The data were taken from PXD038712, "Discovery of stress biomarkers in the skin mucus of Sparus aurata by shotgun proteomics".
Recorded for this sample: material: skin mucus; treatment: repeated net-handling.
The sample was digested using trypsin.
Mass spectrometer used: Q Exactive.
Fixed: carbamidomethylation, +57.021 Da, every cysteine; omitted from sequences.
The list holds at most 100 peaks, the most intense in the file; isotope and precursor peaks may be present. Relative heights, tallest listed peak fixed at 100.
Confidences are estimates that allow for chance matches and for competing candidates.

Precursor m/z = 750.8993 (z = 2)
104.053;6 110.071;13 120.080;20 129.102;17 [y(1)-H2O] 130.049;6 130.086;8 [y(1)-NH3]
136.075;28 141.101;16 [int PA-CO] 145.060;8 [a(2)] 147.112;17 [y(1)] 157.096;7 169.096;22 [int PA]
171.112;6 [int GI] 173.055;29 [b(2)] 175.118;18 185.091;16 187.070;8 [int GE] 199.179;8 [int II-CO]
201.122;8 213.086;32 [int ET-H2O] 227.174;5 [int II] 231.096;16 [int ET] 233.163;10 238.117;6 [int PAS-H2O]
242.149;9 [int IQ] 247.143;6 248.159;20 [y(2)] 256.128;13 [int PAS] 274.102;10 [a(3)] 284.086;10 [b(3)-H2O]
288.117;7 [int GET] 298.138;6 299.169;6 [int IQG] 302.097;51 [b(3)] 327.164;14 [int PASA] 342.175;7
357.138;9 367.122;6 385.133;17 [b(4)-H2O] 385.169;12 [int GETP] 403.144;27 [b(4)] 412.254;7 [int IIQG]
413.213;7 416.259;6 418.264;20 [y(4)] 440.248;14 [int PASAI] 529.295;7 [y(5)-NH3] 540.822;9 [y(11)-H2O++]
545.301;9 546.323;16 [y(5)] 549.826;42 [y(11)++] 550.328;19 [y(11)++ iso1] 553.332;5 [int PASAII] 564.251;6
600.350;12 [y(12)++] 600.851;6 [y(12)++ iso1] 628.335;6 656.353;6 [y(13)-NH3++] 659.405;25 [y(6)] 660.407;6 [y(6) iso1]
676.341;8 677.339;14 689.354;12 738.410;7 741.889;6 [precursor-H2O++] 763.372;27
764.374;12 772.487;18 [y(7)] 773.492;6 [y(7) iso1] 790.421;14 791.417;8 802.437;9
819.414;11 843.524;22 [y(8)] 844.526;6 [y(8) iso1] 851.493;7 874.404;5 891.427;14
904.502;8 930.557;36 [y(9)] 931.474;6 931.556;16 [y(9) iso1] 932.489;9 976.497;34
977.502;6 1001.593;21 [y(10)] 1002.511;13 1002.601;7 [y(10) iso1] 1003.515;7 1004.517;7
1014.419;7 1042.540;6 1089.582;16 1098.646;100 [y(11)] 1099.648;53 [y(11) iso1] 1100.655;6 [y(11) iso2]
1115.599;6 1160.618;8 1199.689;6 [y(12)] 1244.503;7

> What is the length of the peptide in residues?
A total of 15 residues.

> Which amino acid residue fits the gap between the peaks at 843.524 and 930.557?
The observed gap, 87.033, agrees with the residue mass of serine (S), 87.032.

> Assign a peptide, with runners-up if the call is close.
DGETPASAIIQGITK
How sure: 99%
Competing matches: none close

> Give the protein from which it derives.
E1 ubiquitin-activating enzyme (uba7, A0A671XK77), residues 166 to 180.